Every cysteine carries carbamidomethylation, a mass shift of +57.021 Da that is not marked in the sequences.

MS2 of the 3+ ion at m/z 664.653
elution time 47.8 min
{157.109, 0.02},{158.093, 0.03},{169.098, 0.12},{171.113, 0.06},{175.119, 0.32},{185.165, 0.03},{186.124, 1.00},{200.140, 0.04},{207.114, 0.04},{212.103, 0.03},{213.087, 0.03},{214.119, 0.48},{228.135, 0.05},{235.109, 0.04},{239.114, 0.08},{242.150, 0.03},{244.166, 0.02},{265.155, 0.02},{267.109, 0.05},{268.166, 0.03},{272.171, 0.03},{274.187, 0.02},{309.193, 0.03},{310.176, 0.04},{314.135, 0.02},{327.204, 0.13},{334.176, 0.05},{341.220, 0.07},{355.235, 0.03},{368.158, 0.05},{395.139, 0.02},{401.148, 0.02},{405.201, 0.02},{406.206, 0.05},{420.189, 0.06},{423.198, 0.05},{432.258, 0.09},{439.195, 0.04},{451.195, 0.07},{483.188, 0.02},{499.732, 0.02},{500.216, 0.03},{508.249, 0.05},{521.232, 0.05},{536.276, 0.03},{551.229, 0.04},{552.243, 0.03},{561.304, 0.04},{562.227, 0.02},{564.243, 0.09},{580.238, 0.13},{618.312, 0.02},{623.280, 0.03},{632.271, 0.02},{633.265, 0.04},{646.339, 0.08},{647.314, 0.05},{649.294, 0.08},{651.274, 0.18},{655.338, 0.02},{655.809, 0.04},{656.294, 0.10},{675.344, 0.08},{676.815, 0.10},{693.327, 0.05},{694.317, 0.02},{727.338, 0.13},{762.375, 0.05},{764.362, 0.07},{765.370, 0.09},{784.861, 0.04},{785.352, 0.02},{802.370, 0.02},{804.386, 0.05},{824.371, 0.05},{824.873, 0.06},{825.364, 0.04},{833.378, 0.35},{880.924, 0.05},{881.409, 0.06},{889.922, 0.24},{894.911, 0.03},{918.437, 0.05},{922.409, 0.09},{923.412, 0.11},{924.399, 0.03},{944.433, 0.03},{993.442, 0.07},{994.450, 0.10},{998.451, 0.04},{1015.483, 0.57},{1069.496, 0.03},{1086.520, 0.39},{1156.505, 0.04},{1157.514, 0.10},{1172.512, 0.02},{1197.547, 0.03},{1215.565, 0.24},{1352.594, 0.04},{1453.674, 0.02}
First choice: NVLPDTHEAPNENEGTVR (0.99)
Calculated monoisotopic mass: 1990.9344 Da | Matched intensity: 68% | Bonds covered: 14 of 17 | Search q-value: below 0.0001 | Residues the ladder does not order: N1-V2, P4-D5, G15-T16
Fragment annotation: 175.119 -> y1 | 274.187 -> y2 | 432.258 -> y4 | 561.304 -> y5 | 675.344 -> y6 | 804.386 -> y7 | 918.437 -> y8 | 1015.483 -> y9 | 508.249 -> y9 2+ | 1086.520 -> y10 | 1215.565 -> y11 | 676.815 -> y12 2+ | 1453.674 -> y13 | 727.338 -> y13 2+ | 833.378 -> y15 2+ | 889.922 -> y16 2+ | 214.119 -> b2 | 327.204 -> b3 | 157.109 -> y1-H2O | 158.093 -> y1-NH3 | 998.451 -> y9-NH3 | 499.732 -> y9-NH3 2+ | 1069.496 -> y10-NH3 | 1197.547 -> y11-H2O | 824.371 -> y15-H2O 2+ | 824.873 -> y15-NH3 2+ | 880.924 -> y16-H2O 2+ | 881.409 -> y16-NH3 2+ | 309.193 -> b3-H2O | 310.176 -> b3-NH3 | 186.124 -> a2 | 169.098 -> internal AP | 212.103 -> internal PN | 213.087 -> internal PD | 239.114 -> internal TH | 267.109 -> internal HE | 314.135 -> internal PDT | 368.158 -> internal THE | 439.195 -> internal THEA | 451.195 -> internal PDTH | 483.188 -> internal DTHE | 580.238 -> internal PDTHE | 651.274 -> internal PDTHEA
Probably co-isolated: AVYACLQDSSGR (2+, m/z 663.81): 171.113 -> b2 | 334.176 -> b3 | 406.206 -> y4 | 521.232 -> y5 | 649.294 -> y6 | 762.375 -> y7 | 922.409 -> y8 | 993.442 -> y9 | 1156.505 -> y10

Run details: The biological material was derived from Bombyx mori. Sample details: material: whole animal; time: pupa, day 3 post-pupation; stage: pupa. Digestion of the proteins employed trypsin. Spectra from Orbitrap Exploris 480, fragmentation method HCD.